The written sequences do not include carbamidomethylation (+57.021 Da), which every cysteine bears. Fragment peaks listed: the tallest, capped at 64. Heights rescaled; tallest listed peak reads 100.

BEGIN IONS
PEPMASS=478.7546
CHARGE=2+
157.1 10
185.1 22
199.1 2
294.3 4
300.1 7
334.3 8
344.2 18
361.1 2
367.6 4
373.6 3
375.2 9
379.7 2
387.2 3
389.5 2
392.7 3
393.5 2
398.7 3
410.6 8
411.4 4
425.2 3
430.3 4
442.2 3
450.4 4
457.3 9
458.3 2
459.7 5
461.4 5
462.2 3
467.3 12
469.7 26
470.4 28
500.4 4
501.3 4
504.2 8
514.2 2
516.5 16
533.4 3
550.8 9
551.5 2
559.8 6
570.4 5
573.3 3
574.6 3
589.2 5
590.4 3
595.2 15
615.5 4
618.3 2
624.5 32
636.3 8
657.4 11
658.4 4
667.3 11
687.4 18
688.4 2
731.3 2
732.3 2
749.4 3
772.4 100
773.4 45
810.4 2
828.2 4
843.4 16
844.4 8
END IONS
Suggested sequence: LADSIYFK
Confidence: confident
Chemical formula: C46H69N9O13
Theoretical neutral mass: 955.5015 Da
Precursor mass error: -7.1 ppm
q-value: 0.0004
Protein match: Uncharacterized protein (CHLRE_03g163050v5, A0A2K3DWJ1)
Location: 511-518
Organism: Chlamydomonas reinhardtii
Observed mass: 955.495 Da
Order not fixed by the main ion series: none
Assigned peaks:
157.1 a2
185.1 b2
294.3 y2
300.1 b3
387.2 b4
457.3 y3
458.3 y3 M+1
469.7 precursor-H2O++
500.4 b5
657.4 y5
658.4 y5 M+1
772.4 y6
773.4 y6 M+1
810.4 b7
843.4 y7
844.4 y7 M+1

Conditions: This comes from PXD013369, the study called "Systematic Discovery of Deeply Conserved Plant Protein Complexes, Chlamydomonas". The analysed material came from Chlamydomonas reinhardtii. The sample: run type: fraction series; strain: UTEX 2337 (cell wall-less); material: whole cells; extract: nuclear extract (CelLytic PN kit); method: size exclusion fractionation (BioSep-SEC-s4000), Orbitrap Fusion; fraction: 34. Digestion enzyme: trypsin. Fragments were measured at unit resolution, so match them within 0.5 m/z.